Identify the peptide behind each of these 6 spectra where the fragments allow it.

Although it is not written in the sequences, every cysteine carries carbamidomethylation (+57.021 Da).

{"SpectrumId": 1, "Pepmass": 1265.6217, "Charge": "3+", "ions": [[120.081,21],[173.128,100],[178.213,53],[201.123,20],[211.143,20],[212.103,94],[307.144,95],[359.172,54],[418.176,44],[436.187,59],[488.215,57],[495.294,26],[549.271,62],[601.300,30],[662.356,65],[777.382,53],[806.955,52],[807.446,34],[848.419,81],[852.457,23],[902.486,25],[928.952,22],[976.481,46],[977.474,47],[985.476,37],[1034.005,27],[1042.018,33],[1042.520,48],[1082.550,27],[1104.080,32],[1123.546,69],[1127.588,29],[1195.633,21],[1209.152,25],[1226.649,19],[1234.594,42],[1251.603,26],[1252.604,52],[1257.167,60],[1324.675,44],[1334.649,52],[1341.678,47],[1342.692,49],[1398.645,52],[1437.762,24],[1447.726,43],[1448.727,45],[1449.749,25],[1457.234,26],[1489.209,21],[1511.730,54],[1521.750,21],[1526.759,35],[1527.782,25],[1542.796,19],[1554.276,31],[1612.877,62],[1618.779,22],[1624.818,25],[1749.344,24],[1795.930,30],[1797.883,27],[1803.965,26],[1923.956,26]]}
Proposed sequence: SIPNFEIQELRVDGGASQN[Deamidated]NLLM[Oxidation]QFQADLLECK (prob. 30%); alternatively SIPNFEIQ[Deamidated]ELRVDGGASQNNLLM[Oxidation]QFQADLLECK (prob. 30%); alternatively SIPNFEIQELRVDGGASQNN[Deamidated]LLM[Oxidation]QFQADLLECK (prob. 20%); alternatively SIPN[Deamidated]FEIQELRVDGGASQNNLLM[Oxidation]QFQADLLECK (prob. 10%)
Assignments under the best match: {"imm F": 120.08, "a2": 173.13, "b2": 201.12, "internal IP": 211.14, "internal PN": 212.10, "y2": 307.14, "internal PNF": 359.17, "y3-H2O": 418.18, "y3": 436.19, "internal PNFE": 488.22, "y4": 549.27, "internal PNFEI": 601.30, "y5": 662.36, "y6": 777.38, "y7": 848.42, "y8": 976.48, "y8 isotope": 977.47, "y9": 1123.55, "y22^2": 1234.59, "y10": 1251.60, "y11-CH4SO": 1334.65, "y11": 1398.65, "y12-CH4SO": 1447.73, "y12-CH4SO isotope": 1448.73, "y12-CH4SO 2nd isotope": 1449.75, "y26-NH3^2": 1489.21, "y12": 1511.73, "y27^2": 1554.28, "y28^2": 1618.78, "y13": 1624.82, "y30^2": 1749.34, "y31^2": 1797.88, "b18-H2O": 1923.96}

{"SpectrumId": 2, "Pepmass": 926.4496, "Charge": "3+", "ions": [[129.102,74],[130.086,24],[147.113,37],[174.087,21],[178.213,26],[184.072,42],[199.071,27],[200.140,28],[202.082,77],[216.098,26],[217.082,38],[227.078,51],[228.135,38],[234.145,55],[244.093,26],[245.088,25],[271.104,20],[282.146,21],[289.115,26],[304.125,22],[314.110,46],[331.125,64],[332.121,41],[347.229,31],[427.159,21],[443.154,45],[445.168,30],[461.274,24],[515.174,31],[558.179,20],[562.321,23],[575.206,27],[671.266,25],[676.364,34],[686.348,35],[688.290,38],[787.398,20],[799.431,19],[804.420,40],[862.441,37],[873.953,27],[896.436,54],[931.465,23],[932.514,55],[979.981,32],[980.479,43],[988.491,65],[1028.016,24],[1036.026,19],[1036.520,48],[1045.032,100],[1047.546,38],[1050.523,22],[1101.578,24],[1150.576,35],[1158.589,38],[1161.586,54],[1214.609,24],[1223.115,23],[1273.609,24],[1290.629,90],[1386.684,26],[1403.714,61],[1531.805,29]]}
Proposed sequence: [Acetyl]-SN[Deamidated]SENILNDSQKIENDKQNTNLSK with an M+1 precursor (prob. 90%)
Cleavages seen: 20 of 23
Assignments: {"y1-H2O": 129.10, "y1-NH3": 130.09, "y1": 147.11, "internal NI-CO": 200.14, "internal SQ": 216.10, "a2": 217.08, "internal NI": 228.14, "y2": 234.15, "internal EN": 244.09, "internal SEN": 331.13, "y3": 347.23, "internal NDSQ": 445.17, "y4": 461.27, "y5": 562.32, "y6": 676.36, "y7-NH3": 787.40, "y7": 804.42, "y15^2": 873.95, "y16^2": 931.47, "y8": 932.51, "y17-NH3^2": 979.98, "y17-NH3^2 isotope": 980.48, "y17^2": 988.49, "y18-H2O^2": 1036.03, "y18-NH3^2": 1036.52, "y18^2": 1045.03, "y9": 1047.55, "y19^2": 1101.58, "y20^2": 1158.59, "y10": 1161.59, "y21-NH3^2": 1214.61, "y21^2": 1223.12, "y11-NH3": 1273.61, "y11": 1290.63, "y12-NH3": 1386.68, "y12": 1403.71, "y13": 1531.81}

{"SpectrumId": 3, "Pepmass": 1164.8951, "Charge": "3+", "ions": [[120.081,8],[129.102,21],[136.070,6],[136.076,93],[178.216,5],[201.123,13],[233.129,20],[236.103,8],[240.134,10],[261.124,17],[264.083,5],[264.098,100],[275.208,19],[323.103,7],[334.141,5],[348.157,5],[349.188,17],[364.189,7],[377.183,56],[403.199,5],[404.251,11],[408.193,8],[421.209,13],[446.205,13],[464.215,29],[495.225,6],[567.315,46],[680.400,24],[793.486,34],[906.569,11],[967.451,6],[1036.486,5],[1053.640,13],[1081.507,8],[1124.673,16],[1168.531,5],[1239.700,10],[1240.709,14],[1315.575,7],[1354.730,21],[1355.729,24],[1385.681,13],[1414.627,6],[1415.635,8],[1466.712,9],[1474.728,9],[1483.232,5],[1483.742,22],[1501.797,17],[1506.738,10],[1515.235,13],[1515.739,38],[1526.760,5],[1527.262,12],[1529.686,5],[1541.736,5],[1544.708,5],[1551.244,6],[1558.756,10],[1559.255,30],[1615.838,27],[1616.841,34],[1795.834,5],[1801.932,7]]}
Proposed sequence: [Acetyl]-GYLSPYFSTN[Deamidated]KENM[Oxidation]SVNFDDAFILIYEKK (prob. 30%); alternatively [Acetyl]-GYLSPYFSTNKEN[Deamidated]M[Oxidation]SVNFDDAFILIYEKK (prob. 30%); alternatively [Acetyl]-GYLSPYFSTNKENM[Oxidation]SVNFDDAFILIYEKK with an M+1 precursor (prob. 25%)
Assignments under the best match: {"imm F": 120.08, "y1-H2O": 129.10, "imm Y": 136.08, "internal LS": 201.12, "internal PY-CO": 233.13, "internal PY": 261.12, "y2": 275.21, "internal M[Oxidation]SV": 334.14, "internal SPY": 348.16, "internal YLS": 364.19, "internal YEK-H2O": 403.20, "y3": 404.25, "internal PYF": 408.19, "internal YEK": 421.21, "internal SPYF": 495.23, "y4": 567.32, "y5": 680.40, "y6": 793.49, "y7": 906.57, "y8": 1053.64, "y9": 1124.67, "y10": 1239.70, "y10 isotope": 1240.71, "y11": 1354.73, "y11 isotope": 1355.73, "y23^2": 1385.68, "y25-CH4SO^2": 1483.74, "y12": 1501.80, "y25-H2O^2": 1506.74, "y25^2": 1515.74, "y26-CH4SO^2": 1527.26, "b13": 1544.71, "y26^2": 1559.26, "y13": 1615.84, "y13 isotope": 1616.84, "y15": 1801.93}

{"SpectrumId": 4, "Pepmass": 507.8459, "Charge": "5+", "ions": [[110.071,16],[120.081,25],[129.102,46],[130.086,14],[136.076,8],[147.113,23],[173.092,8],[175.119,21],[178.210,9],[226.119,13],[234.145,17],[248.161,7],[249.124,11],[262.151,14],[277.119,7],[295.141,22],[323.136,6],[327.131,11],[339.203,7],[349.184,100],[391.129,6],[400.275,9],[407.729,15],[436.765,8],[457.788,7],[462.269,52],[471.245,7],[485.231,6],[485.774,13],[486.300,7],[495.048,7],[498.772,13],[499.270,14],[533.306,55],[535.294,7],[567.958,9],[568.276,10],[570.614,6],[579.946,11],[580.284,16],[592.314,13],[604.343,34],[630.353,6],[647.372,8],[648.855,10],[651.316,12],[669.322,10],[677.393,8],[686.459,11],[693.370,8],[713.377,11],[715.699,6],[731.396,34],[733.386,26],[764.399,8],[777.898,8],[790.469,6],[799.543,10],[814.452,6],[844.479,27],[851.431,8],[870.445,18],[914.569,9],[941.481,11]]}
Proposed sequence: M[Oxidation]DQANKEFEELNKAHEAALSSR with an M+1 precursor (prob. 98%)
Cleavages seen: 16 of 21
Assignments: {"imm H": 110.07, "imm F": 120.08, "y1": 175.12, "internal EF-CO": 249.12, "y2": 262.15, "internal EF": 277.12, "b3-CH4SO": 327.13, "y3": 349.18, "b3": 391.13, "y4": 462.27, "y9^2": 471.25, "y5": 533.31, "y10^2": 535.29, "y15^3": 567.96, "y11^2": 592.31, "y6": 604.34, "y12^2": 648.86, "y13^2": 713.38, "y7": 733.39, "y14^2": 777.90, "y15^2": 851.43, "y8": 870.45, "y9": 941.48}

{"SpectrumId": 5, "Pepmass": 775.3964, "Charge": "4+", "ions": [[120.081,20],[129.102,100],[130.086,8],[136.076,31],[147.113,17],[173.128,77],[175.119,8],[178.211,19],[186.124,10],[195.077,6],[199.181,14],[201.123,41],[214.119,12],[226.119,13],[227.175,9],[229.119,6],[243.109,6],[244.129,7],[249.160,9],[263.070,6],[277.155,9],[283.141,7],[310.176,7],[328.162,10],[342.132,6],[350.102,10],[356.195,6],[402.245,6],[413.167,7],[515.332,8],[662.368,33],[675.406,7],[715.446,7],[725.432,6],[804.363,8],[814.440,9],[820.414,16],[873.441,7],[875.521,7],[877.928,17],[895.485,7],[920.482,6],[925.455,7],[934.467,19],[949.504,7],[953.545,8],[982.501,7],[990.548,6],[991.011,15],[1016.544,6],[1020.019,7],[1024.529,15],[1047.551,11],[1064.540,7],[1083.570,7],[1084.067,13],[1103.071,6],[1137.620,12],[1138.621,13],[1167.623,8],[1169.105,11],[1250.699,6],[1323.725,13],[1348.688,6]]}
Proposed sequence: unassigned

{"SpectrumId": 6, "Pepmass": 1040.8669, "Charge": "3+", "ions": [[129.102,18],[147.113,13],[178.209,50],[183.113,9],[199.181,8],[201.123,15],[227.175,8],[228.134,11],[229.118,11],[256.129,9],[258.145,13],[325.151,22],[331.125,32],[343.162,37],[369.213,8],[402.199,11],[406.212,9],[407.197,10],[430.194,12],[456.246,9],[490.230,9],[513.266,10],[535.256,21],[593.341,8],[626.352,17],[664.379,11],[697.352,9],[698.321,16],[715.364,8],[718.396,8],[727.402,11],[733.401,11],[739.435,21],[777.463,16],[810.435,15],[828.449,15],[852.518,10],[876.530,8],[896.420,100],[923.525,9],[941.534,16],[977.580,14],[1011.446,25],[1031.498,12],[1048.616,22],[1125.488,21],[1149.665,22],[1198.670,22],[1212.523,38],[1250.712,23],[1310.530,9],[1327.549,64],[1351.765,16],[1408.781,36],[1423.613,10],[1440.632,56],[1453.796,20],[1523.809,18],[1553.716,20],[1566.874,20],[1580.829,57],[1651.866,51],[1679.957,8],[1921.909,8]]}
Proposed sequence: no peptide assigned

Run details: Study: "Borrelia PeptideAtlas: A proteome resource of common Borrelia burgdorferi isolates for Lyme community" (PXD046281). The sample originates from Borreliella burgdorferi.